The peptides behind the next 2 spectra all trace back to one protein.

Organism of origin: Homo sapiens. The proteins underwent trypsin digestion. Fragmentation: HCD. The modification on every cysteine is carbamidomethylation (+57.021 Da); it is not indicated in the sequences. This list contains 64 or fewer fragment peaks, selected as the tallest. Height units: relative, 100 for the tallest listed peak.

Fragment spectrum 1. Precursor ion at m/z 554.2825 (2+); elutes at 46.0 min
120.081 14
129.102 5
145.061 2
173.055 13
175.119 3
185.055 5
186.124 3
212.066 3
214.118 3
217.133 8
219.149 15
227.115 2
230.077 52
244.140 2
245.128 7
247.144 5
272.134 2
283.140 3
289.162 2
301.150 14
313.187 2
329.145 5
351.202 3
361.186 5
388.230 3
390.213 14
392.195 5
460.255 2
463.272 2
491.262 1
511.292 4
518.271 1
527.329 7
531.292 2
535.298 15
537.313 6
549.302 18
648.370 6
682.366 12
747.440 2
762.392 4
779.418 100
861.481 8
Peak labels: y1 175.119, y2 289.162, y3 388.230, y4 535.298, y5 682.366, y6 779.418, y6^2 390.213, b2 173.055, b3 230.077, b4 329.145, y2-NH3 272.134, y4-NH3 518.271, y6-NH3 762.392, b3-H2O 212.066, a2 145.061, a4 301.150, int. VN-CO 186.124, int. VN 214.118, int. PF-CO 217.133, int. FV-CO 219.149, int. PF 245.128, int. FV 247.144, int. FVN 361.186, int. PFF 392.195, int. VPFF 491.262, imm(F) 120.081
Putative peptide: DGGVPFFVNR [0.99]

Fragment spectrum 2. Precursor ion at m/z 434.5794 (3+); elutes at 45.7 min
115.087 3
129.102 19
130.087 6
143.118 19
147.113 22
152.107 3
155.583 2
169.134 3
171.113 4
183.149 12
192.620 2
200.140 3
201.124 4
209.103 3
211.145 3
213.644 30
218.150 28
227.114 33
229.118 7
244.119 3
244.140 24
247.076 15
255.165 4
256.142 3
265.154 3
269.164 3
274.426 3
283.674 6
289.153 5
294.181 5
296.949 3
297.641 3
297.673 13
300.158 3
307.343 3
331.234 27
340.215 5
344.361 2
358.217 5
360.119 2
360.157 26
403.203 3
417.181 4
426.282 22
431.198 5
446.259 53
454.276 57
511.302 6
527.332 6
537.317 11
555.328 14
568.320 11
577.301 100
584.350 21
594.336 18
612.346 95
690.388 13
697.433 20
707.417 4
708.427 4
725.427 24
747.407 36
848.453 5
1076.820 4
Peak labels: y1 147.113, y2 218.150, y3 331.234, y4 446.259, y5 577.301, y5^2 289.153, y6 690.388, y7 747.407, y8 848.453, b2 244.140, b4 454.276, b5 555.328, b6 612.346, b7 725.427, y1-H2O 129.102, y1-NH3 130.087, y2-H2O 200.140, y2-NH3 201.124, b2-NH3 227.114, b5-H2O 537.317, b5-H2O^2 269.164, b6-H2O 594.336, b6-H2O^2 297.673, b7-H2O 707.417, a4 426.282, a5 527.332, a6 584.350, a7 697.433, int. GL-CO 143.118, int. GL 171.113, int. PL-CO 183.149, int. PL 211.145, int. DL 229.118, int. MD 247.076, int. DLA 300.158, int. LMD 360.157, int. TGLM 403.203, int. GLMD 417.181, int. MDLA 431.198
Putative peptide: SRPLTGLMDLAK [0.99]

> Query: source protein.
Tubulinyl-Tyr carboxypeptidase 1 (VASH1, Q7L8A9).

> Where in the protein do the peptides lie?
DGGVPFFVNR (55-64), SRPLTGLMDLAK (147-158).

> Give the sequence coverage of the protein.
The peptides include 22 of the 365 residues of the protein (6%).